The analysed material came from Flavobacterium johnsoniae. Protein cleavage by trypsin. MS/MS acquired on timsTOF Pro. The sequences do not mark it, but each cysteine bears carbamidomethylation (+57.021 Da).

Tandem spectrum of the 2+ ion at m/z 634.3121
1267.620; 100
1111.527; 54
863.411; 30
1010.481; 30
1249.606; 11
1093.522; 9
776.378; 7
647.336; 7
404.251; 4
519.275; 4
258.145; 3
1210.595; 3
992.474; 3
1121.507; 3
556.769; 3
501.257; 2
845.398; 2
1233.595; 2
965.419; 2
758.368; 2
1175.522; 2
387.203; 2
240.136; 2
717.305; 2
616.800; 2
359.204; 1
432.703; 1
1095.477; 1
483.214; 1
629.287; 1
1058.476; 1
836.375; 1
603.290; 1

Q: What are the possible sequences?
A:
- GVTFSEQDKEK	99%

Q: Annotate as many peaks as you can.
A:
m/z 404.25: y3
m/z 519.28: y4
m/z 647.34: y5
m/z 776.38: y6
m/z 863.41: y7
m/z 1010.48: y8
m/z 1111.53: y9
m/z 1210.60: y10
m/z 258.15: b3
m/z 992.47: b9
m/z 1121.51: b10
m/z 758.37: y6-H2O
m/z 845.40: y7-H2O
m/z 1093.52: y9-H2O
m/z 240.14: b3-H2O
m/z 387.20: b4-H2O
m/z 1267.62: p

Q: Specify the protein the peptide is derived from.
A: Outer membrane transport energization protein ExbD (Fjoh_0492, A5FMP3), residues 96 to 106.

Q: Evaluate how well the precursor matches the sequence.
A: By calculation the m/z is 634.3119, which means an error of +0.4 ppm.

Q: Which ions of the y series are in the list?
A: y3, y4, y5, y6, y7, y8, y9 and y10.

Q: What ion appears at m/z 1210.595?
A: At m/z 1210.595 the ion is y10, which denotes the last 10 residues (VTFSEQDKEK), charge 1+.